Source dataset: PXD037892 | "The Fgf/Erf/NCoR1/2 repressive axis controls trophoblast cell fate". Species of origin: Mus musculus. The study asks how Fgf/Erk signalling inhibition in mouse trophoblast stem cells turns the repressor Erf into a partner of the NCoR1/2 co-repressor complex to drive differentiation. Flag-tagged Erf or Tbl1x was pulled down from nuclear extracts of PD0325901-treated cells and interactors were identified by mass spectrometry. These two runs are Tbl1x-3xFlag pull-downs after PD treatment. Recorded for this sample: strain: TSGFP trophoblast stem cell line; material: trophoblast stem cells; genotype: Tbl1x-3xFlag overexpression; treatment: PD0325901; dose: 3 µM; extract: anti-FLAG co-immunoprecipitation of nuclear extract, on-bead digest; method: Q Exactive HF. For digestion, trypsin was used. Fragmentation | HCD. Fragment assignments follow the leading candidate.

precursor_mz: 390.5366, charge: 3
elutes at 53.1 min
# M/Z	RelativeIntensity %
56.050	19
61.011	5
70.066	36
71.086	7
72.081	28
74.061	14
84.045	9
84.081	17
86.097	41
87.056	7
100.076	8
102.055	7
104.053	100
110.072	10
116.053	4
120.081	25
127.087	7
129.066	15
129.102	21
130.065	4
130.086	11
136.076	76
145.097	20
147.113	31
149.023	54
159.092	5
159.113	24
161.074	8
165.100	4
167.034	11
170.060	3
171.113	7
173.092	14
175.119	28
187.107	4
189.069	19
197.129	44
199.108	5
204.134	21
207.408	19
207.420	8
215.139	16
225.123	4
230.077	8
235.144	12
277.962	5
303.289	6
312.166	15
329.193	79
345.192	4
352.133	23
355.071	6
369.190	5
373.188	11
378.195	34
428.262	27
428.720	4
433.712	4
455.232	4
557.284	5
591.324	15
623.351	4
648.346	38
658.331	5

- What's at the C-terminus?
  Lysine, symbol K.

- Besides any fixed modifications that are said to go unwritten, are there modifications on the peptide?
  No.

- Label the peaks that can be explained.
  147.113 (y1), 74.061 (y1++), 557.284 (y4), 658.331 (y5), 378.195 (y6++), 428.720 (y7++), 129.102 (y1-H2O), 130.086 (y1-NH3), 369.190 (y6-H2O++), 455.232 (y8-H2O++), 225.123 (b2-H2O), 102.055 (a1), 215.139 (a2), 70.066 (imm. P), 84.045 (imm. E-H2O), 84.081 (imm. K-NH3), 86.097 (imm. L/I), 110.072 (imm. H), 159.092 (imm. W)

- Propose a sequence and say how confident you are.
  * EIATPTHWSK (high, 99%)
Further peaks fit a co-eluting peptide: MGYVPGR (2+, m/z 390.20): 175.119 (y1), 189.069 (b2), 329.193 (y3), 352.133 (b3), 428.262 (y4), 591.324 (y5), 648.346 (y6)